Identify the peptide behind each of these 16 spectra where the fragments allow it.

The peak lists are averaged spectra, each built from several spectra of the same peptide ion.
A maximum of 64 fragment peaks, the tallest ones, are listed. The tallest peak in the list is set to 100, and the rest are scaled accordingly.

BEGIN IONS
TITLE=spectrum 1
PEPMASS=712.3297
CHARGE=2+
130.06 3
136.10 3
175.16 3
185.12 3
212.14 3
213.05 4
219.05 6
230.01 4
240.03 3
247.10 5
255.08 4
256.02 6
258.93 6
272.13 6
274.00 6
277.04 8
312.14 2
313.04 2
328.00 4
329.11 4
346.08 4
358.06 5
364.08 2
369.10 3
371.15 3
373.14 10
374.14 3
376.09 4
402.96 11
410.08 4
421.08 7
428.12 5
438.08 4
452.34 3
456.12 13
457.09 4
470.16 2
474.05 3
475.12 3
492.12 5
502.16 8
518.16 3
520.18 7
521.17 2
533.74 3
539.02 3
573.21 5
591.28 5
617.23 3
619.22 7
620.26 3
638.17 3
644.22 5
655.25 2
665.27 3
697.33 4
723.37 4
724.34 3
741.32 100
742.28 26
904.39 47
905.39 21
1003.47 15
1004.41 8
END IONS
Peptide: GSEM[Oxidation]VYPAAETPR
Posterior probability: 0.99
Labelled peaks: 136.10 imm. Y, 175.16 y1, 255.08 y2-NH3, 256.02 b3-H2O, 272.13 y2, 274.00 b3, 371.15 y7(2+), 373.14 y3, 374.14 y3 iso1, 402.96 b4-H2O, 421.08 b4, 492.12 a5, 520.18 b5, 521.17 b5 iso1, 573.21 y5, 644.22 y6, 655.25 a6, 665.27 b6-H2O, 723.37 y7-H2O, 741.32 y7, 742.28 y7 iso1, 904.39 y8, 905.39 y8 iso1, 1003.47 y9, 1004.41 y9 iso1

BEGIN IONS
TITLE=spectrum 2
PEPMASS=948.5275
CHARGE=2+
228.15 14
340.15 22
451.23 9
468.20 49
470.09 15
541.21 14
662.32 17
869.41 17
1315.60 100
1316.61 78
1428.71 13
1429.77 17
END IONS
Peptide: ILIQLPQDEALLTDWK
Posterior probability: 0.90
Labelled peaks: 340.15 b3, 451.23 b4-NH3, 468.20 b4, 662.32 y5, 1315.60 y11, 1316.61 y11 iso1, 1428.71 y12

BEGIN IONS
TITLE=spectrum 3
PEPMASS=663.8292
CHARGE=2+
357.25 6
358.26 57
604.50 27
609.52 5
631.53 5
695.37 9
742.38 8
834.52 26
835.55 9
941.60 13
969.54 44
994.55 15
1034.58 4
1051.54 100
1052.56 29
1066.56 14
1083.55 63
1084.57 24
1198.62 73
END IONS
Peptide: KFGC[Carbamidomethyl]TEFVNPK
Posterior probability: 0.99
Labelled peaks: 358.26 y3, 604.50 y5, 695.37 a6, 834.52 y7, 835.55 y7 iso1, 941.60 a8, 969.54 b8, 994.55 y8, 1034.58 y9-NH3, 1051.54 y9, 1052.56 y9 iso1, 1066.56 b9-NH3, 1083.55 b9, 1084.57 b9 iso1, 1198.62 y10

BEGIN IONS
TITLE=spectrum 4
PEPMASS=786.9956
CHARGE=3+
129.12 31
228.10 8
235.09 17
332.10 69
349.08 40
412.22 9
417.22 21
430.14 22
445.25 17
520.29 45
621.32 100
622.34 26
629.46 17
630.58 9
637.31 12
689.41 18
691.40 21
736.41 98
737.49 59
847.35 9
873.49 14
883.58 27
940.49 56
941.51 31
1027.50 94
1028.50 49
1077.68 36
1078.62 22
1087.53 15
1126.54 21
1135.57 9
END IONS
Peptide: FDS[Phospho]ISSSKGEDVSGFDTGNSSR
Posterior probability: 0.80
Not ruled out: FDSISSS[Phospho]KGEDVSGFDTGNSSR (0.05); FDSISS[Phospho]SKGEDVSGFDTGNSSR (0.05)
Labelled peaks (best match): 235.09 a2, 332.10 b3-H3PO4, 349.08 y3, 412.22 b3-H2O, 430.14 b3, 445.25 b4-H3PO4 or y4-H2O, 520.29 y5, 621.32 y6, 622.34 y6 iso1, 736.41 y7, 737.49 y7 iso1, 883.58 y8, 940.49 y9, 941.51 y9 iso1, 1027.50 y10, 1028.50 y10 iso1, 1126.54 y11, 1135.57 b11-H3PO4

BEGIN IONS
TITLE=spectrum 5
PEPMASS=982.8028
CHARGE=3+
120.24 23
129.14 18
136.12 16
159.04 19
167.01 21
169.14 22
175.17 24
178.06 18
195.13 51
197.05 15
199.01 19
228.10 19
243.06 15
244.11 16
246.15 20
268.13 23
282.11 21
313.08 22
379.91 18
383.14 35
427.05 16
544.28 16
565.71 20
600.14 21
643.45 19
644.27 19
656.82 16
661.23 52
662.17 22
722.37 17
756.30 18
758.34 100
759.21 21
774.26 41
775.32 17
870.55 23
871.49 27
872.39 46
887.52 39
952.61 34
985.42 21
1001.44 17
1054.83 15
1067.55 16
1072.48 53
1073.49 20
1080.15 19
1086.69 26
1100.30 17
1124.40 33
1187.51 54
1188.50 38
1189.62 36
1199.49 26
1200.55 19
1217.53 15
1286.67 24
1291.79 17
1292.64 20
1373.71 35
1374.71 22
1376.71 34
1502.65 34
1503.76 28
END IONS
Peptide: GHSYSEIIN[Deamidated]ESLIESVDSLNPFMHAR
Posterior probability: 0.60
Not ruled out: GHSYSEIINESLIESVDSLN[Deamidated]PFMHAR (0.40)
Labelled peaks (best match): 136.12 imm. Y, 167.01 a2, 175.17 y1, 195.13 b2, 228.10 y2-H2O, 246.15 y2, 282.11 b3, 379.91 y6(2+), 383.14 y3, 427.05 b4-H2O, 661.23 b6 or y5, 756.30 b7-H2O, 758.34 y6, 759.21 y6 iso1, 774.26 b7, 775.32 b7 iso1, 871.49 b16-H2O(2+), 872.39 y7, 887.52 b8, 985.42 y8 or b9-NH3, 1072.48 y9, 1073.49 y9 iso1, 1187.51 y10, 1188.50 y10 iso1, 1217.53 b22(2+), 1286.67 y11, 1373.71 y12, 1374.71 y12 iso1, 1376.71 y24(2+), 1502.65 y13, 1503.76 y13 iso1

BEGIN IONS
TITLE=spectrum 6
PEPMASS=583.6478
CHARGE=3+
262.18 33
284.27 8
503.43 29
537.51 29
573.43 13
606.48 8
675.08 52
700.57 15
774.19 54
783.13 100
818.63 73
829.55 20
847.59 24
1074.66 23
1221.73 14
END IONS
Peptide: LAESGAFNLQNTISRK
Posterior probability: 0.90
Labelled peaks: 503.43 y4, 537.51 y9(2+), 573.43 b11(2+), 675.08 y12(2+), 700.57 y6-H2O, 774.19 y14-H2O(2+), 783.13 y14(2+), 818.63 y15(2+), 829.55 y7-NH3

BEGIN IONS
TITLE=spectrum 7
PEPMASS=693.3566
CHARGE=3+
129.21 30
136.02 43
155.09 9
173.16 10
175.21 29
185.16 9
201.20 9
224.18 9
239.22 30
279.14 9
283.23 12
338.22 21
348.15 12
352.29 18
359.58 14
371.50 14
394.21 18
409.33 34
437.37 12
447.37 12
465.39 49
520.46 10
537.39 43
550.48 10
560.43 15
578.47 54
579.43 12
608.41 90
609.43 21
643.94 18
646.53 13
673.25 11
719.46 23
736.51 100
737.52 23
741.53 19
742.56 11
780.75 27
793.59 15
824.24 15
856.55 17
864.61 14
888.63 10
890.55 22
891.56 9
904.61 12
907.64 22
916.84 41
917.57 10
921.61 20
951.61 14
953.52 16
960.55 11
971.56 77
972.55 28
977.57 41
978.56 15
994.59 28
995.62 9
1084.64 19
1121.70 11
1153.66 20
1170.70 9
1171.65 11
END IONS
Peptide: HTLIIYDDLSK[Acetyl]Q[Deamidated]AQAYR
Posterior probability: 0.98
Labelled peaks: 136.02 imm. Y, 175.21 y1, 239.22 b2, 338.22 y2, 352.29 b3, 371.50 b6(2+), 409.33 y3, 437.37 a4, 447.37 b4-H2O, 465.39 b4, 537.39 y4, 550.48 a5, 560.43 b5-H2O, 578.47 b5, 579.43 b5 iso1, 608.41 y5, 609.43 y5 iso1, 719.46 y6-H2O, 741.53 b6, 742.56 b6 iso1, 856.55 b7, 890.55 y7-NH3, 891.56 y7-NH3 iso1, 907.64 y7, 953.52 b8-H2O, 977.57 y8-NH3, 978.56 y8-NH3 iso1, 994.59 y8, 995.62 y8 iso1, 1084.64 b9, 1153.66 b10-H2O, 1171.65 b10

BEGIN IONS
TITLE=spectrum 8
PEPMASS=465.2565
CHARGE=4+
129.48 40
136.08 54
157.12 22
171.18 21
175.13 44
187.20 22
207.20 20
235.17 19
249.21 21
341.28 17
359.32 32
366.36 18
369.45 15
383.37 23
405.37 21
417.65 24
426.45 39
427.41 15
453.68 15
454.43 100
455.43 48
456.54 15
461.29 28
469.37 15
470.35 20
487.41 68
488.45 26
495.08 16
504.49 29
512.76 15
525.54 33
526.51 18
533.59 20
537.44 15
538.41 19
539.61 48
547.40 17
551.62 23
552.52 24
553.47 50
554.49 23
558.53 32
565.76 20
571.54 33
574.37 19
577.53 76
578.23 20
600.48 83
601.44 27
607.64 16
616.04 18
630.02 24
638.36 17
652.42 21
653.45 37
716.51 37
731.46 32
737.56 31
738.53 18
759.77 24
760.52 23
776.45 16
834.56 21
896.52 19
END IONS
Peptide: KGGPSERPNTPHLQAIR
Posterior probability: 0.99
Labelled peaks: 175.13 y1, 341.28 y3-H2O, 359.32 y3, 369.45 y6(2+), 405.37 b8(2+), 469.37 y4-H2O, 470.35 y4-NH3, 487.41 y4, 488.45 y4 iso1, 512.76 b10(2+), 525.54 y9(2+), 539.61 y14(3+), 552.52 b11-H2O(2+) or y15-H2O(3+), 558.53 y15(3+), 577.53 y16(3+), 600.48 y5, 601.44 y5 iso1, 630.02 b12(2+), 716.51 y12(2+), 737.56 y6, 738.53 y6 iso1, 834.56 y7

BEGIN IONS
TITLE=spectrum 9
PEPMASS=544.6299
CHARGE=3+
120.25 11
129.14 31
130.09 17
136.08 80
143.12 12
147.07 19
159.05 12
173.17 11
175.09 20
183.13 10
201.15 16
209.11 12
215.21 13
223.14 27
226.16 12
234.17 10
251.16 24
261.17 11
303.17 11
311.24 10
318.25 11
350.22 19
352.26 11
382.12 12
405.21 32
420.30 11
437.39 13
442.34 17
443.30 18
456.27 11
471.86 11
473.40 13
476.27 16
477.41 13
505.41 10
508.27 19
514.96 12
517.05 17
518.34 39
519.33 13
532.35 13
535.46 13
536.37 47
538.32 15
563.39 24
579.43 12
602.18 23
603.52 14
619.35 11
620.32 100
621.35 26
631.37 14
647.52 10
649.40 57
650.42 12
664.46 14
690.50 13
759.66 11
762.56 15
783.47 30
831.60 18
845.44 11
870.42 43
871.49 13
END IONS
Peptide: IHVSVILSYGSASGNK
Posterior probability: 0.99
Labelled peaks: 129.14 y1-H2O, 136.08 imm. Y, 147.07 y1, 223.14 a2, 251.16 b2, 261.17 y2, 318.25 y3, 350.22 b3, 405.21 y4, 476.27 y5, 518.34 b5-H2O, 519.33 b5-H2O iso1, 535.46 b10(2+), 536.37 b5, 563.39 y6, 620.32 y7, 621.35 y7 iso1, 631.37 b6-H2O, 649.40 b6, 650.42 b6 iso1, 762.56 b7, 783.47 y8, 870.42 y9, 871.49 y9 iso1

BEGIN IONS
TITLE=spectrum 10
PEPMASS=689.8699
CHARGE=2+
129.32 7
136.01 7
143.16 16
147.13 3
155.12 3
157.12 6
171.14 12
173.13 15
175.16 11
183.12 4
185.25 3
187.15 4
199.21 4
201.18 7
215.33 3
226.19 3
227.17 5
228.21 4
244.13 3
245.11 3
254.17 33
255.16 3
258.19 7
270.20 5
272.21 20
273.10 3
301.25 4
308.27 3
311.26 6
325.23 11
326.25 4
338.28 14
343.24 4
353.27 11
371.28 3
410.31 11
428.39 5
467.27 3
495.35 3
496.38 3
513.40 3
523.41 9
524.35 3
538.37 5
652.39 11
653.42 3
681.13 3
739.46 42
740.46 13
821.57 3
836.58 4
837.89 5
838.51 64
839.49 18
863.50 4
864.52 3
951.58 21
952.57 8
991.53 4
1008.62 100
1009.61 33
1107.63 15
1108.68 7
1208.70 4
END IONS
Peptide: GLTVGIVSNAEYR
Posterior probability: 0.99
Labelled peaks: 136.01 imm. Y, 143.16 a2, 157.12 y1-H2O, 171.14 b2, 175.16 y1, 254.17 b3-H2O, 272.21 b3, 338.28 y2, 343.24 a4, 353.27 b4-H2O, 371.28 b4, 410.31 b5-H2O, 428.39 b5, 467.27 y3, 513.40 a6, 523.41 b6-H2O, 524.35 b6-H2O iso1, 538.37 y4, 652.39 y5, 653.42 y5 iso1, 681.13 p-H2O(2+), 739.46 y6, 740.46 y6 iso1, 838.51 y7, 839.49 y7 iso1, 951.58 y8, 952.57 y8 iso1, 991.53 y9-NH3, 1008.62 y9, 1009.61 y9 iso1, 1107.63 y10, 1108.68 y10 iso1, 1208.70 y11

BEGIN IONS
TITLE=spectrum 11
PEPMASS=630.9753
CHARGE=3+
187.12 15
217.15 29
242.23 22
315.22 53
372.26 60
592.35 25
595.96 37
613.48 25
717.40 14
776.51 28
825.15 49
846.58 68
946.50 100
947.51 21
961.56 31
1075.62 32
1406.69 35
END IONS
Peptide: IEEISEDNDAGC[Carbamidomethyl]VAIKK
Posterior probability: 0.90
Labelled peaks: 372.26 b3, 595.96 y11(2+), 825.15 y15(2+), 846.58 y8, 961.56 y9, 1075.62 y10, 1406.69 y13

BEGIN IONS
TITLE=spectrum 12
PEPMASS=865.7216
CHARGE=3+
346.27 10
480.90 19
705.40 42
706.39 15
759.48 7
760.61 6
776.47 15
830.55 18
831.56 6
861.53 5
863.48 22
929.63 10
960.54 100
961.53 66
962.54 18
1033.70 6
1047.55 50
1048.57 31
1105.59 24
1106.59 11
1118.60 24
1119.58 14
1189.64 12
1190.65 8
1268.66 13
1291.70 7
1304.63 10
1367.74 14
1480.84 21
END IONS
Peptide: GLRDPYGAMSGWDAASPSAPC[Carbamidomethyl]SWR
Posterior probability: 0.99
Labelled peaks: 480.90 y8(2+), 705.40 y5, 706.39 y5 iso1, 759.48 b7, 776.47 y6, 830.55 b8, 831.56 b8 iso1, 863.48 y7, 960.54 y8, 1047.55 y9, 1105.59 b11, 1106.59 b11 iso1, 1118.60 y10, 1119.58 y10 iso1, 1189.64 y11, 1190.65 y11 iso1, 1291.70 b12, 1304.63 y12

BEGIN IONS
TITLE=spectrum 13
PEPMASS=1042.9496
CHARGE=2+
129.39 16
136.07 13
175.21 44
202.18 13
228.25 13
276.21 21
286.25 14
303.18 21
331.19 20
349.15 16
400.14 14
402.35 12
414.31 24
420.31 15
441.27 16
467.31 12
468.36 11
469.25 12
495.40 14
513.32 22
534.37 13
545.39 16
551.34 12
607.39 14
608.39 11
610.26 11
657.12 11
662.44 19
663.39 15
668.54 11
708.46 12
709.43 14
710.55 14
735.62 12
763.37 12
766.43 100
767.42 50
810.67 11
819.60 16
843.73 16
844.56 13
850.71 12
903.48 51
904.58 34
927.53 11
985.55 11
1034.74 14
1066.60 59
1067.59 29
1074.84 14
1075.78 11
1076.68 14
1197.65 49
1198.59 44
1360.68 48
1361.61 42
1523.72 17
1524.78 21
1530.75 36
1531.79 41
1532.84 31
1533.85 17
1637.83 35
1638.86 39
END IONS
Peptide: GGSFVNYYMYHGGTNFDR
Posterior probability: 0.99
Labelled peaks: 136.07 imm. Y, 175.21 y1, 202.18 b3, 331.19 b4-H2O, 349.15 b4, 420.31 a5 or y3-NH3, 545.39 b6-NH3, 551.34 y4, 708.46 b7-NH3, 709.43 y6, 766.43 y7, 767.42 y7 iso1, 819.60 y13(2+), 903.48 y8, 904.58 y8 iso1, 1066.60 y9, 1067.59 y9 iso1, 1197.65 y10, 1198.59 y10 iso1, 1360.68 y11, 1361.61 y11 iso1, 1523.72 y12, 1637.83 y13, 1638.86 y13 iso1

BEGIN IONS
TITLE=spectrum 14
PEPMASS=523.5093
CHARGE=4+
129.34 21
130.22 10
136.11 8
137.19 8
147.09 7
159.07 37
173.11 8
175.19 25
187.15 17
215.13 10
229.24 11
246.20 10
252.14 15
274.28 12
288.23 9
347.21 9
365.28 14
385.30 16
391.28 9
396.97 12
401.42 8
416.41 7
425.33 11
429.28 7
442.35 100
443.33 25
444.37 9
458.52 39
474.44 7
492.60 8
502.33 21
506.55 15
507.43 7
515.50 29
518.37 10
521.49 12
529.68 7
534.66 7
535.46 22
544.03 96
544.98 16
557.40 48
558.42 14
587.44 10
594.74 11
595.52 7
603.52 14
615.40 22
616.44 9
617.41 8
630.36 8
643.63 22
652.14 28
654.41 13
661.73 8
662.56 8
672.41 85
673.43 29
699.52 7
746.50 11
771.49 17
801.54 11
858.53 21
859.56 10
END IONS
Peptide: HNIHLWNNGFSVDDGPLR
Posterior probability: 0.99
Labelled peaks: 159.07 imm. W, 175.19 y1, 252.14 b2, 288.23 y2, 347.21 b3-H2O, 365.28 b3, 385.30 y3, 401.42 b6(2+), 425.33 y4-NH3, 442.35 y4, 443.33 y4 iso1, 458.52 b7(2+), 502.33 b4, 515.50 b8(2+), 544.03 b9(2+), 557.40 y5, 558.42 y5 iso1, 587.44 a5, 615.40 b5, 616.44 b5 iso1, 654.41 y6-H2O, 672.41 y6, 673.43 y6 iso1, 771.49 y7, 801.54 b6, 858.53 y8, 859.56 y8 iso1

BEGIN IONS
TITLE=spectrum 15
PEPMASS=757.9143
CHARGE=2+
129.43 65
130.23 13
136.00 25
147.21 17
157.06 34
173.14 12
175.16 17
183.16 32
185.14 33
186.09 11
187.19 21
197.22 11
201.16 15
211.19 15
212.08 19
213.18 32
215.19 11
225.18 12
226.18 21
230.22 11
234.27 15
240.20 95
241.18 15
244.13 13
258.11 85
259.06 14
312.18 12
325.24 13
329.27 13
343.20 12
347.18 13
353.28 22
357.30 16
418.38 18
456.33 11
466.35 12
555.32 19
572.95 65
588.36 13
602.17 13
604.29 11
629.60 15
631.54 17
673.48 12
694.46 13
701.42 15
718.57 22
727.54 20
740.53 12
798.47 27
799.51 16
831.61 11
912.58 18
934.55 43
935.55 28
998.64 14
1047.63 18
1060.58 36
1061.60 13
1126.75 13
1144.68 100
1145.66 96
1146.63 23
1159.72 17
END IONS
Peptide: GVTLPISEYHALSK
Posterior probability: 0.99
Labelled peaks: 136.00 imm. Y, 147.21 y1, 157.06 b2, 230.22 a3, 234.27 y2, 240.20 b3-H2O, 258.11 b3, 329.27 y3-H2O, 343.20 a4, 347.18 y3, 353.28 b4-H2O, 418.38 y4, 555.32 y5, 572.95 y10(2+), 629.60 y11(2+), 701.42 y6-NH3, 718.57 y6, 934.55 y8, 935.55 y8 iso1, 1047.63 y9, 1126.75 y10-H2O, 1144.68 y10

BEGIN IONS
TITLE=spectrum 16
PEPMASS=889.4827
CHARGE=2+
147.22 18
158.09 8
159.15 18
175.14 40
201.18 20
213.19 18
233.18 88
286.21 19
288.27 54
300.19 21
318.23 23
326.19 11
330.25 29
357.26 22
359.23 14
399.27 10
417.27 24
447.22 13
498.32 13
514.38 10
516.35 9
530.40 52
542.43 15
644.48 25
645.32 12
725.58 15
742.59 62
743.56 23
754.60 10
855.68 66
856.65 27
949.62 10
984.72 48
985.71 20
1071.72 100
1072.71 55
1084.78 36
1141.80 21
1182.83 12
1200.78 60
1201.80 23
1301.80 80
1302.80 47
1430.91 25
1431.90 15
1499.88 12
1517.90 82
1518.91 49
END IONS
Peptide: FLSETESELVILEIR
Posterior probability: 0.99
Labelled peaks: 158.09 y1-NH3, 175.14 y1, 233.18 a2, 288.27 y2, 330.25 b3-H2O, 399.27 y3-H2O, 417.27 y3, 530.40 y4, 725.58 y6-NH3, 742.59 y6, 743.56 y6 iso1, 855.68 y7, 856.65 y7 iso1, 984.72 y8, 985.71 y8 iso1, 1071.72 y9, 1072.71 y9 iso1, 1182.83 y10-H2O, 1200.78 y10, 1201.80 y10 iso1, 1301.80 y11, 1302.80 y11 iso1, 1430.91 y12, 1431.90 y12 iso1, 1499.88 y13-H2O, 1517.90 y13, 1518.91 y13 iso1

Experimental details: Sample from Zea mays. Dissociation method: HCD. Fragment masses are of low resolution, good to about 0.5 m/z.